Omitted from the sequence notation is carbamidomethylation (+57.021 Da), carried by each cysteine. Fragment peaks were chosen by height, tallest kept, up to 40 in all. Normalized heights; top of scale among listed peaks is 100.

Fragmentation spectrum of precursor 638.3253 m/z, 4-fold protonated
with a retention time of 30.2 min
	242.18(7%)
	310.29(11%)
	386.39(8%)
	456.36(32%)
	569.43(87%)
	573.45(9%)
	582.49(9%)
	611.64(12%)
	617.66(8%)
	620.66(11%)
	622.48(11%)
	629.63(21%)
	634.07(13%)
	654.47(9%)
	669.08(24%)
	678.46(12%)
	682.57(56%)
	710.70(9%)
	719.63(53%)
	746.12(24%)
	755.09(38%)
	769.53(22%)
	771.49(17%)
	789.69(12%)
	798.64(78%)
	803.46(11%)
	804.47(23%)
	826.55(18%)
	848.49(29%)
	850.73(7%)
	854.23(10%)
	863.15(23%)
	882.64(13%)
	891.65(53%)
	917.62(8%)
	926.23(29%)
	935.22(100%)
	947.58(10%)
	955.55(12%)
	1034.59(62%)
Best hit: RIADILSGESATAERENDVNVYK [99%]
Molecular formula: C107H176N32O40
Calculated monoisotopic mass: 2549.2722 Da
Precursor mass error: -0.0 ppm
Matched intensity: 72%
Cleavages seen: 12 of 22
Neutral mass: 2549.272 Da
Interpreted peaks:
310.29: y2
622.48: y5
669.08: y11++
719.63: y12++
755.09: y13++
798.64: y14++
863.15: y15++
891.65: y16++
935.22: y17++
456.36: b4
569.43: b5
682.57: b6
769.53: b7
826.55: b8
955.55: b9
850.73: b16++
746.12: y13-H2O++
789.69: y14-H2O++
882.64: y16-H2O++
926.23: y17-H2O++
242.18: a2
654.47: a6

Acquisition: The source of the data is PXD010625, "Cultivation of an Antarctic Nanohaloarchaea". Experimental condition: run type: fraction series; organism: Candidatus Nanohaloarchaeum antarcticus with Halorubrum lacusprofundi (enrichment co-culture); material: cells (whole cell protein extract); extract: SDS-PAGE gel slice, in-gel trypsin digest; fraction: gel slice 95-175 kDa. enzyme=trypsin. The experiment used Orbitrap Fusion Lumos as its mass spectrometer. Fragment m/z values are accurate only to about 0.5.